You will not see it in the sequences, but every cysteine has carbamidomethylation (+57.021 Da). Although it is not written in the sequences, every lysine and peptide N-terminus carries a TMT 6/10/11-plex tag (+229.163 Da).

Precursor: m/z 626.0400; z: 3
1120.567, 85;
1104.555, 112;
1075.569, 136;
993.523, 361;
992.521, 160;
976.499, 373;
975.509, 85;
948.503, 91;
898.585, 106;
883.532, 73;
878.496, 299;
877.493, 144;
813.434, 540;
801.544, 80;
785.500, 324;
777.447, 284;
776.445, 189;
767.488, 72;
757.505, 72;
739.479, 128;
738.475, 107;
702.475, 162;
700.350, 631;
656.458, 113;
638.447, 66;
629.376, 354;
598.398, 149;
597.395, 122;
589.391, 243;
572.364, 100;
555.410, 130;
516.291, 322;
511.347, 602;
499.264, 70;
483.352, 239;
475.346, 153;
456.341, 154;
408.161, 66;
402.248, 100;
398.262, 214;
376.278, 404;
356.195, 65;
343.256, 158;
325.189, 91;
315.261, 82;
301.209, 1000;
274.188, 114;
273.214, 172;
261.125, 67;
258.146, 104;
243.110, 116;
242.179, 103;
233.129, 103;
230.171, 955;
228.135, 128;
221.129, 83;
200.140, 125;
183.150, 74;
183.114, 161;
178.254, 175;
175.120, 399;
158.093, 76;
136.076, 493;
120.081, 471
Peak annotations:
ion	m/z
y1	376.28
y2	475.35
y3	589.39
y4	702.48
y5	801.54
b6	700.35
b7	813.43
b8	976.50
b9	1075.57
y3-NH3	572.36
a8	948.50
immonium Y	136.08
intact tag	230.17
Candidate: GGPSGDLYVVLNVK
Estimated probability: 0.99
Modifications: only the fixed ones
Error: +5.9 ppm
Share of listed intensity explained: 32%
Bond coverage: 8 of 13
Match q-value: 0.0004
Taxon: Desulfitobacterium hafniense
Observed mass: 1875.098 Da

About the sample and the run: Taxonomy: Desulfitobacterium hafniense DCB-2. Recorded for this sample: strain: DCB-2; material: cells; extract: OFF-Gel peptide fraction; fraction: 07. Peptides were produced with trypsin as the protease. Instrument and fragmentation method: Orbitrap Fusion Lumos, HCD.